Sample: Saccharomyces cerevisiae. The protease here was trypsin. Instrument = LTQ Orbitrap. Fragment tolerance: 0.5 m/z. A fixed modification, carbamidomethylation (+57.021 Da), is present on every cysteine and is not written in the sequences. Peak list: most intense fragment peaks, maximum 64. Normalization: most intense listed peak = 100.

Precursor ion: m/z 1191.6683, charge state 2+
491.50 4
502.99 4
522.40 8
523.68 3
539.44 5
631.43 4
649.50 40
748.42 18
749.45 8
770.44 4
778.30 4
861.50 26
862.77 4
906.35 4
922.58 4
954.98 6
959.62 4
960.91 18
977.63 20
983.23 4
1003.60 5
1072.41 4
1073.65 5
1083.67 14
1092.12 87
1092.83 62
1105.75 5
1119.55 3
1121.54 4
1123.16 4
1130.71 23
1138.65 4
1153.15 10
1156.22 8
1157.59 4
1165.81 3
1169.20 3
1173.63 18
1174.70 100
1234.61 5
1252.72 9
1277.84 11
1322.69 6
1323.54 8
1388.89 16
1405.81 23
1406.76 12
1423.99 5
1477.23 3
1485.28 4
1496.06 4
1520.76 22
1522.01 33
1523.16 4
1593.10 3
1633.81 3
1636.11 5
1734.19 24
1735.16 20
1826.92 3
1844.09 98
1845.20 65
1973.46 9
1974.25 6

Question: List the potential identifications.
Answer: AKPLEPILDQFGLVLVSASEQK, probability 0.99

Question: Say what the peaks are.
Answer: y4 491.50; b5-NH3 522.40; b5 539.44; y6-H2O 631.43; y6 649.50; y7 748.42; y8 861.50; b8 862.77; y17++ 922.58; b9-H2O 959.62; b9 977.63; y10 1073.65; y20++ 1092.12; b10 1105.75; y11 1130.71; y21++ 1156.22; b11-H2O 1234.61; b11 1252.72; y12 1277.84; y13-NH3 1388.89; y13 1405.81; y13 13C 1406.76; y14 1520.76; b14 1522.01; b14 13C 1523.16; y15 1633.81; b16 1734.19; b16 13C 1735.16; y17-NH3 1826.92; y17 1844.09; y17 13C 1845.20